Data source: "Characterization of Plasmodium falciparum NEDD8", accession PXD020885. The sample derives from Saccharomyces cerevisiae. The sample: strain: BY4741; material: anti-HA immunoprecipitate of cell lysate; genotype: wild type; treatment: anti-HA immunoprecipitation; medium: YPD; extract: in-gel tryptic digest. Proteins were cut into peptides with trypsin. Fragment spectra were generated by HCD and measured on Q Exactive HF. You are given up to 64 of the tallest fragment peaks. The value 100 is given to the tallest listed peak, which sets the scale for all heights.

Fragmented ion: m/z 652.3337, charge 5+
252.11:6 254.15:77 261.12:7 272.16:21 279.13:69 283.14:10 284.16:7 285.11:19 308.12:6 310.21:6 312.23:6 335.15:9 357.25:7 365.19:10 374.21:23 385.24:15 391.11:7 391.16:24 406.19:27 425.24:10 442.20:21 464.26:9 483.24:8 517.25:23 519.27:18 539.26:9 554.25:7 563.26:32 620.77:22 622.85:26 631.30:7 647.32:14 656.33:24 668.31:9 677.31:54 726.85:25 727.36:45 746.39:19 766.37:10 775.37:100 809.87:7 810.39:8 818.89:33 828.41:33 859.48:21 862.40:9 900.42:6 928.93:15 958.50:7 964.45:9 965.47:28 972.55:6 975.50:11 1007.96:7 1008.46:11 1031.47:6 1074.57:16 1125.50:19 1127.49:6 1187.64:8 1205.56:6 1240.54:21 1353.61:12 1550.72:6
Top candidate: ATVIVLNHPGQISAGYSPVLDC(cam)HTAHIAC(cam)R
Estimated probability: 99%
PTMs: carbamidomethylation on C22 and carbamidomethylation on C29; Molecular formula: C141H225N43O42S2; Monoisotopic mass: 3256.6234 Da; Mass error: +2.7 ppm; Cleavages seen: 19 of 29; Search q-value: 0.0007; Neutral mass: 3256.632 Da; Stretches of unproven order: A1-V3, V5-I12, C29-R30
Labelled peaks: 335.15 (y2), 406.19 (y3), 519.27 (y4), 656.33 (y5), 727.36 (y6), 828.41 (y7), 965.47 (y8), 483.24 (y8^2+), 1125.50 (y9), 563.26 (y9^2+), 1240.54 (y10), 620.77 (y10^2+), 1353.61 (y11), 677.31 (y11^2+), 726.85 (y12^2+), 775.37 (y13^2+), 517.25 (y13^3+), 818.89 (y14^2+), 900.42 (y15^2+), 928.93 (y16^2+), 964.45 (y17^2+), 1007.96 (y18^2+), 272.16 (b3), 385.24 (b4), 554.25 (y9-18^2+), 668.31 (y11-18^2+), 766.37 (y13-18^2+), 809.87 (y14-18^2+), 254.15 (b3-18), 357.25 (a4), 252.11 (int(NH)), 283.14 (int(PGQ)), 284.16 (int(SPV)), 308.12 (int(GYS)), 310.21 (int(PVL)), 312.23 (int(VIV)), 365.19 (int(LNH)), 425.24 (int(PVLD)), 464.26 (int(VLNH)), 1008.46 (y18^2+ 13C)